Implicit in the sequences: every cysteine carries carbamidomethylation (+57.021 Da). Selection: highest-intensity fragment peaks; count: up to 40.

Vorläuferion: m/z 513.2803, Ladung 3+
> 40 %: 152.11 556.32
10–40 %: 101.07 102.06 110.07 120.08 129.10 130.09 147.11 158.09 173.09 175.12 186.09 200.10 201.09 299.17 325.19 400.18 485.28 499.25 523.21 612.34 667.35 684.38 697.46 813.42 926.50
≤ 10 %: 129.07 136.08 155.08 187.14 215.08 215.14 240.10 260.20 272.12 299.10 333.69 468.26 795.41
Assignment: AEAQVIIEQANK(cr)R (0.99)
Mods: crotonylation on K12 | Elemental formula: C66H112N20O22 | Calculated mass: 1536.8260 Da | Mass error: -4.5 ppm | Intensity explained: 57% | Bonds covered: 10 of 12 | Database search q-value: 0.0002 | Measured neutral mass: 1536.819 Da | Residues the ladder does not order: A1-E2, N11-K12
Matched peaks: 175.12 [y1] | 485.28 [y3] | 556.32 [y4] | 684.38 [y5] | 813.42 [y6] | 926.50 [y7] | 201.09 [b2] | 272.12 [b3] | 400.18 [b4] | 499.25 [b5] | 612.34 [b6] | 158.09 [y1-17] | 468.26 [y3-17] | 667.35 [y5-17] | 795.41 [y6-18] | 173.09 [a2] | 186.09 [internal-AN] | 200.10 [internal-AQ] | 299.17 [internal-AQV] | 101.07 [imm(Q)] | 102.06 [imm(E)]

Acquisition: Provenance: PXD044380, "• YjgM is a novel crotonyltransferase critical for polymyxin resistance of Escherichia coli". organism=Escherichia coli. Sample conditions: material: whole-cell protein; genotype: wild type; extract: crotonyl-lysine peptide enrichment. Peptides were produced with trypsin as the protease. Instrument used: Q Exactive. Fragmentation used: HCD.